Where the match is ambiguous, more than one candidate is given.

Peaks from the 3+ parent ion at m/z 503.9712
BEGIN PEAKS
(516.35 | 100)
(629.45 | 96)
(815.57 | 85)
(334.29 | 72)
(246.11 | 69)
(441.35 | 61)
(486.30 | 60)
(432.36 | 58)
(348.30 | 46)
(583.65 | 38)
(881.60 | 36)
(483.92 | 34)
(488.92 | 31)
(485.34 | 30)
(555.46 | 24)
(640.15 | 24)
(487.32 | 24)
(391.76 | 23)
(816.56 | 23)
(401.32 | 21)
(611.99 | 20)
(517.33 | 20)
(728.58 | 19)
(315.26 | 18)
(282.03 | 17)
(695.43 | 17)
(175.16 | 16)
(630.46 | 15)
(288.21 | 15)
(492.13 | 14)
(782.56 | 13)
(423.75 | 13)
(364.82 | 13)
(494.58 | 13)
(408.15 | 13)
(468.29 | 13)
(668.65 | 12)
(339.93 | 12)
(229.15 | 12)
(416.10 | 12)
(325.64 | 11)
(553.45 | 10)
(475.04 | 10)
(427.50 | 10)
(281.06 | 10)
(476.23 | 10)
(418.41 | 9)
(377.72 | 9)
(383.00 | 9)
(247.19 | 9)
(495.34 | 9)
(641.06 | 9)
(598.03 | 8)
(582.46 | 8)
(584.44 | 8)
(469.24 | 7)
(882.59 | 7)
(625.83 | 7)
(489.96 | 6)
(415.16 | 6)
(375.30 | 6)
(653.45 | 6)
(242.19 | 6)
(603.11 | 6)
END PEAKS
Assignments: {"516.35": "y4", "629.45": "y5", "815.57": "y7", "441.35": "b8^2", "432.36": "b8-H2O^2", "348.30": "b6^2", "881.60": "b8", "488.92": "b9-H2O^2", "485.34": "b4", "555.46": "b10^2", "391.76": "b7^2", "816.56": "y7 M+1", "401.32": "y3", "611.99": "b11^2", "517.33": "y4 M+1", "728.58": "y6", "315.26": "y5^2", "695.43": "b6", "175.16": "y1", "630.46": "y5 M+1", "288.21": "y2", "782.56": "b7", "364.82": "y6^2", "468.29": "b4-NH3", "668.65": "b12^2", "582.46": "b5", "882.59": "b8 M+1", "625.83": "y11-H2O^2", "242.19": "b2", "603.11": "b11-H2O^2"}
Candidates:
* IKENPLSVIDLIR: 99%
PTMs: none
Molecular formula: C68H120N18O20
Monoisotopic mass: 1508.8926 Da
Precursor mass error: -0.6 ppm
Backbone bonds with an ion: 10 of 12
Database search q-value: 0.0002
Observed mass: 1508.892 Da
Residues whose order the peaks leave open: I1-K2, E3-N4

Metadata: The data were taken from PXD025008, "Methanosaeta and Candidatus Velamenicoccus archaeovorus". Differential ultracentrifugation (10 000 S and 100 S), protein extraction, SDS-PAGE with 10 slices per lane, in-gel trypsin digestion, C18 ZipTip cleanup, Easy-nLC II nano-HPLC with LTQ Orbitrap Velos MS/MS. Recorded for this sample: run type: fraction series; organism: Methanosaeta and Candidatus Velamenicoccus archaeovorus (enrichment culture); material: cells; medium: methanogenic medium with limonene as carbon source; extract: 10 000 S pellet (10kS cells); fraction: gel slice 04. Digestion of the proteins employed trypsin. Run on LTQ Orbitrap Velos, fragmented with CID. MS2 resolution: low (0.5 m/z tolerance).